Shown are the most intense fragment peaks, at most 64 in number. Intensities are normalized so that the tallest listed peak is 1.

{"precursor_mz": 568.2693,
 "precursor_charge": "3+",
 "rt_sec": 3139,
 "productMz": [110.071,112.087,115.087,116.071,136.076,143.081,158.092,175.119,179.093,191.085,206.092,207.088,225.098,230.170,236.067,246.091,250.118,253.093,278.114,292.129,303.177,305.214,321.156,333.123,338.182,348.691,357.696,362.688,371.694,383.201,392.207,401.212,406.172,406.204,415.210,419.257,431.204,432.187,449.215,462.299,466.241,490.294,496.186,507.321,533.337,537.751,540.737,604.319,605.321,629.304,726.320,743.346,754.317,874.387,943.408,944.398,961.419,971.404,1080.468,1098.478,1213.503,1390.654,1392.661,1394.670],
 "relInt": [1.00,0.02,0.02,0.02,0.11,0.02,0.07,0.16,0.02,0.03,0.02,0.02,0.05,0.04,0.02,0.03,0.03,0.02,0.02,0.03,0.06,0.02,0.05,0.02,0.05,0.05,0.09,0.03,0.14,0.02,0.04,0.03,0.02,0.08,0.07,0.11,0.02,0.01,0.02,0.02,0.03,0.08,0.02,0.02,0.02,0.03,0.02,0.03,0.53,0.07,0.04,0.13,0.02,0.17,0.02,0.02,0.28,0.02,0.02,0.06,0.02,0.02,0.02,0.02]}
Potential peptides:
1. (tmtpro)-NADHSMNYQYR: near certain, 99%
Chemical formula: C66[13C]7H108N20[15N]2O23S
Theoretical neutral mass: 1701.7854 Da
Precursor mass error: +0.4 ppm
Bond coverage: 10 of 10
Taxon: Homo sapiens
Precursor neutral mass: 1701.786 Da
Order not fixed by the main ion series: none
Fragment assignments: [(110.071, "Imm-H"), (112.087, "Imm-R-NH3"), (136.076, "Imm-Y"), (158.092, "y1-NH3"), (175.119, "y1"), (207.088, "HS-H2O internal"), (225.098, "HS internal"), (246.091, "MN internal"), (250.118, "NY-CO internal"), (253.093, "DH internal"), (278.114, "NY internal"), (292.129, "YQ internal"), (305.214, "tag ion"), (321.156, "y2-NH3"), (333.123, "SMN internal"), (338.182, "y2"), (362.688, "b4-H2O 2+"), (371.694, "b4 2+"), (406.172, "NYQ internal"), (406.204, "b5-H2O 2+"), (415.210, "b5 2+"), (419.257, "b1"), (449.215, "y3-NH3"), (462.299, "a2"), (466.241, "y3"), (490.294, "b2"), (496.186, "SMNY internal"), (537.751, "b7 2+"), (540.737, "y8-H2O 2+"), (605.321, "b3"), (629.304, "y4"), (726.320, "y5-NH3"), (743.346, "y5"), (874.387, "y6"), (944.398, "y7-NH3"), (961.419, "y7"), (1080.468, "y8-H2O"), (1098.478, "y8"), (1213.503, "y9")]

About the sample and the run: In terms of species, the sample is from Homo sapiens. The protein sample was treated with trypsin for digestion. The fragmentation method was HCD, and the measurements were made on Orbitrap Exploris 480.